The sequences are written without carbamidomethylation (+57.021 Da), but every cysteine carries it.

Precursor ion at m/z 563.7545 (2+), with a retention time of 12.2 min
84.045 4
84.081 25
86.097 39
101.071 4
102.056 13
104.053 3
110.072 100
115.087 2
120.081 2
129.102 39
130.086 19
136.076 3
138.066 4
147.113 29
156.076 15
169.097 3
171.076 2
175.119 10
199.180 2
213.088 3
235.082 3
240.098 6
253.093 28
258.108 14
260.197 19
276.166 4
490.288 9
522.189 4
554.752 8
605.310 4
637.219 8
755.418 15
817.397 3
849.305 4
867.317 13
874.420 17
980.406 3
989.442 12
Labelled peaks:
y1	147.113
y2	260.197
y4	490.288
y5	605.310
y7	817.397
y8	874.420
y9	989.442
b2	253.093
b5	522.189
b6	637.219
b8	867.317
b9	980.406
y1-H2O	129.102
y1-NH3	130.086
b2-H2O	235.082
b8-H2O	849.305
p-H2O²⁺	554.752
int(PD)	213.088
Imm-E-H2O	84.045
Imm-K-NH3	84.081
Imm-L/I	86.097
Imm-E	102.056
Imm-H	110.072
Proposed sequence: HN[Deamidated]GPDDTELK, secure, 99%
Modifications: deamidation on N2 | Elemental formula: C46H71N13O20 | Monoisotopic mass: 1125.4938 Da | Error: +0.5 ppm | Share of listed intensity explained: 82% | Species: Myxococcus xanthus | Neutral mass: 1125.494 Da

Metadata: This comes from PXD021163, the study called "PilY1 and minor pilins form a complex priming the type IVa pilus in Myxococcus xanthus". The material is from Myxococcus xanthus DK 1622. The sample: strain: DK1622 derivative. Proteolysis was carried out with trypsin. Instrument for these spectra: Q Exactive.